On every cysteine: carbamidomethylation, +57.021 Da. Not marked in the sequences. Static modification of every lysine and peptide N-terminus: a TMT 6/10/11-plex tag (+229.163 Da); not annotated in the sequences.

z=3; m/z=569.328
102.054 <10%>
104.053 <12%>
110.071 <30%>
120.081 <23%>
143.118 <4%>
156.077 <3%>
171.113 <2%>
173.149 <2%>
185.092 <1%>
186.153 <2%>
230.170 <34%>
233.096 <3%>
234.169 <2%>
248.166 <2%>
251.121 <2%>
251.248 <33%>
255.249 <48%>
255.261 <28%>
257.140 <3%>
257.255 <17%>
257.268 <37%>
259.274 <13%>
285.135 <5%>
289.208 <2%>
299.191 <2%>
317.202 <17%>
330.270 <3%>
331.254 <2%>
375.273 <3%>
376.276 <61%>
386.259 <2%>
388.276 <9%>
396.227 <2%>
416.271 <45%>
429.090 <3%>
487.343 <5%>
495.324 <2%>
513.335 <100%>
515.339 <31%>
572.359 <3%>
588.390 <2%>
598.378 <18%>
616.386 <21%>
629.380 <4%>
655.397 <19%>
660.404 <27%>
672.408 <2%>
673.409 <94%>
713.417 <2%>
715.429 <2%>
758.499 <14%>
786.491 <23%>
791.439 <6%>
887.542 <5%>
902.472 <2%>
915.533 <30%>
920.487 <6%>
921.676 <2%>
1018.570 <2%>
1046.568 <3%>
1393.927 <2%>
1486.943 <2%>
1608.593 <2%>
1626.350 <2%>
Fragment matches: y1 at 376.276; y2 at 513.335; y3 at 660.404; y4 at 791.439; y4²⁺ at 396.227; y5 at 920.487; b1 at 317.202; b2 at 416.271; b3 at 515.339; b4 at 616.386; b5 at 673.409; b6 at 786.491; b7 at 915.533; b8 at 1046.568; y2-H2O at 495.324; y5-H2O at 902.472; b4-H2O at 598.378; b5-H2O at 655.397; a1 at 289.208; a2 at 388.276; a3 at 487.343; a4 at 588.390; a6 at 758.499; a7 at 887.542; internal GI-CO at 143.118; internal GI at 171.113; internal FH-CO at 257.140; internal FH at 285.135; immonium E at 102.054; immonium M at 104.053; immonium H at 110.071; immonium F at 120.081; intact tag at 230.170
Candidate sequences:
#1 SVVTGIEMFHK, probability 0.99
Modified residues: only the fixed ones
Bonds covered: 10 of 10
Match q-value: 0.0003
Neutral mass: 1704.962 Da
Residues whose order the peaks leave open: none

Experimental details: Taxon: Cyprinodon variegatus. Liver proteins extracted in urea/thiourea/CHAPS by sonication, acetone precipitated, trypsin digested, TMT10-plex labelled, pooled, high-pH reversed-phase fractionated into 8 fractions; nanoLC (EASY-nLC) ESI-MS/MS on LTQ Orbitrap Elite. Conditions of this sample: run type: fraction series; material: liver; sex: male; TMT mix: 5 ethinyl estradiol 100 ng/L pools and 5 solvent control (DMSO) pools; time: 7 days exposure. Proteolytic enzyme: trypsin. Instrument of acquisition: LTQ Orbitrap Elite.